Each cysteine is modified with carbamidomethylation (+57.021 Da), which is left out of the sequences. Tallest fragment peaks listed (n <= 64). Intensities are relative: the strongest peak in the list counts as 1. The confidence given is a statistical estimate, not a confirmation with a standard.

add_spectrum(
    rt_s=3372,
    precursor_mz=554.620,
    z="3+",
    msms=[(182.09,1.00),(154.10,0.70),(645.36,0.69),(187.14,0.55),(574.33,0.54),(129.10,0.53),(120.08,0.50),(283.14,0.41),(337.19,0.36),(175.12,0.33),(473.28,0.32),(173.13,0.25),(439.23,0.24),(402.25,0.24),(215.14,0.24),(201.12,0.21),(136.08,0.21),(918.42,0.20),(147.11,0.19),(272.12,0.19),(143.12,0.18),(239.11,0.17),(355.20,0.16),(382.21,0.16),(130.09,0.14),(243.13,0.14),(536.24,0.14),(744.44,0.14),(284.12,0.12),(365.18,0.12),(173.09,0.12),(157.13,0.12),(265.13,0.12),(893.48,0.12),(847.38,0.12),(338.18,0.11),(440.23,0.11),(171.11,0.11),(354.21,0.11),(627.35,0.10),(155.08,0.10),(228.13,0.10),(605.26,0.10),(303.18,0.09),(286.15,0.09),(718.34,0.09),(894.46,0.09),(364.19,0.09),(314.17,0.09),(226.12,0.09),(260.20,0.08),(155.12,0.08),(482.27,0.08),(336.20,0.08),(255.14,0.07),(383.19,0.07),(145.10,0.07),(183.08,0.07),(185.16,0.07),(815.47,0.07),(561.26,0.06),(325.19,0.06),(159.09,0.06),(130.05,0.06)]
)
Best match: MKETDLEAVATAVQR (high)
Monoisotopic mass: 1660.8454 Da; Matched intensity: 24%; Bond coverage: 10 of 14; Precursor neutral mass: 1660.838 Da; Order not fixed by the main ion series: M1-D5
What each peak is: y1 175.12, y2-NH3 286.15, y2 303.18, y3 402.25, y4 473.28, y5 574.33, b5 605.26, y6-H2O 627.35, y6 645.36, b6 718.34, y8 815.47, b7 847.38, b8 918.42

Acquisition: The analysed material came from Mus musculus. Experimental condition: material: male germ cells; fraction: fraction 2. Proteins were subjected to digestion with trypsin. Run on Q Exactive HF, fragmented with HCD.